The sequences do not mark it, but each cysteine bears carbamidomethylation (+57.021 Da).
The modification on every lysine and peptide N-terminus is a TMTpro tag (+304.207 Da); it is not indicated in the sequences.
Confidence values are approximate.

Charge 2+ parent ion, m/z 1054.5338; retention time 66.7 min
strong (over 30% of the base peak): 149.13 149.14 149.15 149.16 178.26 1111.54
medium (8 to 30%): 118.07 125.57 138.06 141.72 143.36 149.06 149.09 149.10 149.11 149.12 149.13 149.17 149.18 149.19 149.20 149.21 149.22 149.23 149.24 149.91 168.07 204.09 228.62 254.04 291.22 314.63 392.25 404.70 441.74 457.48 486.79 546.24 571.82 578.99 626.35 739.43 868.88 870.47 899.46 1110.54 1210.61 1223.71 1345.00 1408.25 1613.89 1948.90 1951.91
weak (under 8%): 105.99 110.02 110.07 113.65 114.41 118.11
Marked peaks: y5 546.24, y11 1110.54, b1 +S 392.25, b3 +YA 626.35, b4 +L 739.43, b5 +C 899.46
Leading candidate: SYALCVPLAPGEGCGPR - fairly confident, 90%
Matched intensity: 11%
Bond coverage: 6 of 16
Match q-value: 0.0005
From protein: UMP-CMP kinase 2, mitochondrial (Cmpk2, Q3U5Q7)
Measured neutral mass: 2107.053 Da
Order taken from the database: Y2-A3, P7-E12, G13-R17

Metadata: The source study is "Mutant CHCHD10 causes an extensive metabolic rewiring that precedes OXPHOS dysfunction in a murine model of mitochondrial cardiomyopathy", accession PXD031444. Taxon: Mus musculus. Conditions of this sample: material: heart. Proteolysis was carried out with trypsin. The mass spectrometer used was Orbitrap Fusion Lumos, with HCD as the fragmentation method.